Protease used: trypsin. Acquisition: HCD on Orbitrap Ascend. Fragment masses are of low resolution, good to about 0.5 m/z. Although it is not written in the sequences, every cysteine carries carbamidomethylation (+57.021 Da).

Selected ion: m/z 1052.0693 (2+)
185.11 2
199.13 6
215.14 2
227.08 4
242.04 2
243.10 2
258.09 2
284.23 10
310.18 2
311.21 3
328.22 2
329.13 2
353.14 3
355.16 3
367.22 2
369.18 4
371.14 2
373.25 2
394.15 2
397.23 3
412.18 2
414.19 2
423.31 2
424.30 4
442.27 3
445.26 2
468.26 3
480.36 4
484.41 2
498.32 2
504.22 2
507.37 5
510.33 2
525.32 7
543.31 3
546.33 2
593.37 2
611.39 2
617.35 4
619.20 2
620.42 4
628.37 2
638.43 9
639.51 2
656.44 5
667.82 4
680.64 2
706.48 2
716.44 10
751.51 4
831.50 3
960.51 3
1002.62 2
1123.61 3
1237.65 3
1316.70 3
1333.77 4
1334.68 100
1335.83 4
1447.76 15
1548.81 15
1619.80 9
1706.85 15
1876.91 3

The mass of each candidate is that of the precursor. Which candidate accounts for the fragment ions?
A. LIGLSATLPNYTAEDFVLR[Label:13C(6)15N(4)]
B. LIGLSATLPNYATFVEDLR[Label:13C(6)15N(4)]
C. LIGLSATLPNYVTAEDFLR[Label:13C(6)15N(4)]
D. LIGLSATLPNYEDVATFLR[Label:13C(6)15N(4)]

D fits best.

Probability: 99%
Interpreted peaks:
185.11	y(1)
445.26	y(3)
546.33	y(4)
617.35	y(5)
716.44	y(6)
831.50	y(7)
960.51	y(8)
1123.61	y(9)
1237.65	y(10)
1334.68	y(11)
667.82	y(11) 2+
1447.76	y(12)
1548.81	y(13)
1619.80	y(14)
1706.85	y(15)
1876.91	y(17)
227.08	b(2)
284.23	b(3)
397.23	b(4)
484.41	b(5)
656.44	b(7)
1316.70	y(11)-H2O
638.43	b(7)-H2O
751.51	b(8)-H2O
199.13	a(2)
369.18	a(4)
628.37	a(7)
639.51	b(7)-H2O isotope
1335.83	y(11) isotope